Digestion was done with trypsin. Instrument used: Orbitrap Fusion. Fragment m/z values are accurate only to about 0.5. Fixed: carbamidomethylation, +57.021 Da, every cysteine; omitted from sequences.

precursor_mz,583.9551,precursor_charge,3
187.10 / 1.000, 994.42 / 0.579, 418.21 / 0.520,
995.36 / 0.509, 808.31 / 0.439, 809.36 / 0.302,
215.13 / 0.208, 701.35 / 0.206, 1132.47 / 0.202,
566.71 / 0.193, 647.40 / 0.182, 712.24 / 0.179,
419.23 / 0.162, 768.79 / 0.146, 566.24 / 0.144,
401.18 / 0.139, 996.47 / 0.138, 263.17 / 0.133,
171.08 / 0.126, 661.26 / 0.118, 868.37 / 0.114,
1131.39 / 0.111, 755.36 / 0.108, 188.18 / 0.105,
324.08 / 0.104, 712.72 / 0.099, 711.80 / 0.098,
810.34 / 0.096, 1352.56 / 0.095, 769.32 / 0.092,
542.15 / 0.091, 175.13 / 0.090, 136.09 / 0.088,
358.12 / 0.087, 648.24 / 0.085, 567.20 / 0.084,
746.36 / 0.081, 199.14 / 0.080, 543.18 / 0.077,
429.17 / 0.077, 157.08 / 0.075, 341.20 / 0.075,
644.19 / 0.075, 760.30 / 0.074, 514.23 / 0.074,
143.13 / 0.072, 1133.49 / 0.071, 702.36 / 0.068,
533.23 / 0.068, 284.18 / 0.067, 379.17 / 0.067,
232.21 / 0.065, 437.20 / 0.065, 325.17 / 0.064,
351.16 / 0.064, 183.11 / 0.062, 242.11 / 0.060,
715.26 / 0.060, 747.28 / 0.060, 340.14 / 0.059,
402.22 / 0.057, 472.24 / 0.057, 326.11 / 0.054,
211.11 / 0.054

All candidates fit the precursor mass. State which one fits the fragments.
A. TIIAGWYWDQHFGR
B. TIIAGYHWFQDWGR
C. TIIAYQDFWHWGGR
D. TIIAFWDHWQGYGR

Result: B, TIIAGYHWFQDWGR. b and y ions matched: 9 for A, 16 for B, 6 for C and 6 for D.

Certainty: very high
Peaks accounted for:
| m/z | ion |
|---|---|
| 175.13 | y1 |
| 232.21 | y2 |
| 418.21 | y3 |
| 533.23 | y4 |
| 661.26 | y5 |
| 808.31 | y6 |
| 994.42 | y7 |
| 1131.39 | y8 |
| 566.71 | y8^2 |
| 712.24 | y11^2 |
| 768.79 | y12^2 |
| 215.13 | b2 |
| 379.17 | b7^2 |
| 472.24 | b8^2 |
| 157.08 | y1-18 |
| 401.18 | y3-17 |
| 644.19 | y5-17 |
| 187.10 | a2 |
| 136.09 | Y immonium |
| 419.23 | y3 isotope |